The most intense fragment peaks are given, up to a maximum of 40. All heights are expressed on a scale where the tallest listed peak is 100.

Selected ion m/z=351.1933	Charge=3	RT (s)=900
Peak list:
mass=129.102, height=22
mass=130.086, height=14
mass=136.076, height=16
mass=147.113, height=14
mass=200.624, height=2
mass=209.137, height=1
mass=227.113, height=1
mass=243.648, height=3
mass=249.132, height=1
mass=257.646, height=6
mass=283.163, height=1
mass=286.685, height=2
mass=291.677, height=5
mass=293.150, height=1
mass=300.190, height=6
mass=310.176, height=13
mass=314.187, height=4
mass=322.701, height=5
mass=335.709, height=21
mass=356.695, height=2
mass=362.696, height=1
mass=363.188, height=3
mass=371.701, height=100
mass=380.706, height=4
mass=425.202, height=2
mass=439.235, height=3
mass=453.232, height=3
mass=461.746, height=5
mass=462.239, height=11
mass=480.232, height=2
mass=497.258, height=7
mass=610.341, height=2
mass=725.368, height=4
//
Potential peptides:
- SRRNLDYK (secure)
Calculated monoisotopic mass: 1050.5570 Da
Mass error: +1.0 ppm
Share of listed intensity explained: 76%
Protein match: RNA-splicing ligase RtcB homolog (LOC113508025, A0A7E5X325)
Residues: 440-447
Organism: Trichoplusia ni
Neutral mass: 1050.558 Da
Order taken from the database: S1-R3
Identified fragments:
  129.102 y1-H2O
  130.086 y1-NH3
  136.076 immonium Y
  147.113 y1
  200.624 b3++
  227.113 b2-NH3
  249.132 b4-NH3++
  257.646 b4++
  293.150 y2-NH3
  310.176 y2
  314.187 b5++
  362.696 b6-H2O++
  363.188 b6-NH3++
  371.701 b6++
  425.202 y3
  453.232 b7++
  497.258 b4-NH3
  610.341 b5-NH3
  725.368 b6-NH3

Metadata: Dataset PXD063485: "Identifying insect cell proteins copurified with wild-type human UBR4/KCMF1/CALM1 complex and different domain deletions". This one is from Trichoplusia ni. Experimental condition: strain: High Five cells; material: purified recombinant human UBR4/KCMF1/CALM1 complex with copurified insect proteins; extract: HisTrap affinity and size-exclusion purification. The sample was digested using trypsin. The peptide ions were fragmented by HCD; the mass spectrometer was Orbitrap Exploris 480.